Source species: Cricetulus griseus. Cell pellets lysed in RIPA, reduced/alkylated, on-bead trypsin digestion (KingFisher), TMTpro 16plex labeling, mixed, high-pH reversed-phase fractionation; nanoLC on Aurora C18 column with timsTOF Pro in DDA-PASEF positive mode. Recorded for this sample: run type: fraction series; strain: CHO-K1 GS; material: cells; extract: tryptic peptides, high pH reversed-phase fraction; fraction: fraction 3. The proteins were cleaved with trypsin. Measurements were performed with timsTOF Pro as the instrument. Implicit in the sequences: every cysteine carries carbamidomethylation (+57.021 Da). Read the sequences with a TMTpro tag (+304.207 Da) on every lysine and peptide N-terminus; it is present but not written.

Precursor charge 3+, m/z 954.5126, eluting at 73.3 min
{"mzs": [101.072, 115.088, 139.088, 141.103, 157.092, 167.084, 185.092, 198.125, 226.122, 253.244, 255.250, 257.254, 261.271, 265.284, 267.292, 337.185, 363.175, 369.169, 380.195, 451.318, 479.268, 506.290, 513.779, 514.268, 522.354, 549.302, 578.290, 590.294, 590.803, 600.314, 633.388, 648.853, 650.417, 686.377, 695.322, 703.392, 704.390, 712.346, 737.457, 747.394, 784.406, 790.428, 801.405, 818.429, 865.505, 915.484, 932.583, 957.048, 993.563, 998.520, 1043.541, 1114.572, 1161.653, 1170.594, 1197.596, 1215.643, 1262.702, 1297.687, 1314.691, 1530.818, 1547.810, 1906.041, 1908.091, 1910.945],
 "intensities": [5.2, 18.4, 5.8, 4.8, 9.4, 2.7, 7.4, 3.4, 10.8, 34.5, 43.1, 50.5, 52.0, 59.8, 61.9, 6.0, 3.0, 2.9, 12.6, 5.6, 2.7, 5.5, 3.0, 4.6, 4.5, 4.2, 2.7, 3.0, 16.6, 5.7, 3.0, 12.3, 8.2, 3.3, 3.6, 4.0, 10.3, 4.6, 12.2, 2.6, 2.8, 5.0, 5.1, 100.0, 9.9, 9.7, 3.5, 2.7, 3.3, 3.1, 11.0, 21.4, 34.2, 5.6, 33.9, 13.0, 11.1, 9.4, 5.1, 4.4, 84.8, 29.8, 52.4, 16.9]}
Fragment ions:
101.07	immonium Q
185.09	int(SP)
451.32	y1+
506.29	b2+
522.35	y2+
633.39	y3-NH3+
650.42	y3+
686.38	b4-H2O+
704.39	b4+
737.46	y4+
801.41	b5-NH3+
818.43	b5+
865.51	y5+
915.48	b6+
993.56	y6+
1043.54	b7+
1114.57	b8+
1161.65	y8+
1197.60	b9-H2O+
1215.64	b9+
1262.70	y9+
1297.69	b10-NH3+
1314.69	b10+
1530.82	y12-NH3+
1547.81	y12+
Potential peptides:
  NSPTNPQATVPSTTPAQQSQAK 99%
Mods: only the fixed ones
Chemical formula: C109[13C]14H203N31[15N]4O42
Theoretical neutral mass: 2860.5176 Da
Precursor mass error: -0.6 ppm
Bond coverage: 16 of 21
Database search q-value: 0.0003
Residues the ladder does not order: N1-S2, P3-T4, P11-T13, P15-A16